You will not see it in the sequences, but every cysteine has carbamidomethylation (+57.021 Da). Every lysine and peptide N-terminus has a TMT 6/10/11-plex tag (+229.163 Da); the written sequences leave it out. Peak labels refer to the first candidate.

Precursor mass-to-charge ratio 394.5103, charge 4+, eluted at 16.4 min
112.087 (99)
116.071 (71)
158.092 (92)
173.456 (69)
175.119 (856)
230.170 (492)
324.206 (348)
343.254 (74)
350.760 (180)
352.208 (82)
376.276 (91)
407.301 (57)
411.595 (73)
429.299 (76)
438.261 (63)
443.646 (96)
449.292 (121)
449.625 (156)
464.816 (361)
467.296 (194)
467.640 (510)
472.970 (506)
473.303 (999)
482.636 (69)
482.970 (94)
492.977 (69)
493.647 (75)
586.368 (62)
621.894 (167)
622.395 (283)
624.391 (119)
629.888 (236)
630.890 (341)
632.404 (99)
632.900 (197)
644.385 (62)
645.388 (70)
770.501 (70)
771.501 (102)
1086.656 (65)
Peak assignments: y1 +R = 175.119 | y3++ +KD = 324.206 | y5++ +LD = 438.261 | y6+++ +K = 411.595 | b1 +L = 343.254 | b2++ +K = 350.760 | b3++ +L = 407.301 | b4++ +D = 464.816 | b5+++ +K = 429.299 | b6+++ +D = 467.640 | y1-NH3 = 158.092 | immonium R-NH3 = 112.087 | tag ion = 230.170
Peptide candidates:
  LKLDKDR (99%)
Modified residues: only the fixed ones
Theoretical neutral mass: 1574.0124 Da
Share of listed intensity explained: 42%
Bond coverage: 6 of 6
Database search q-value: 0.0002
Neutral mass: 1574.012 Da
Order not fixed by the main ion series: none

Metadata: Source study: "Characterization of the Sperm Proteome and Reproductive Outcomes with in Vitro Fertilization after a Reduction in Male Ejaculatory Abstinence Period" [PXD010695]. In terms of species, the sample is from Homo sapiens. Conditions of this sample: material: sperm from semen; clinical group: normal. Peptides were generated by digestion with trypsin. Measured on Orbitrap Fusion (HCD).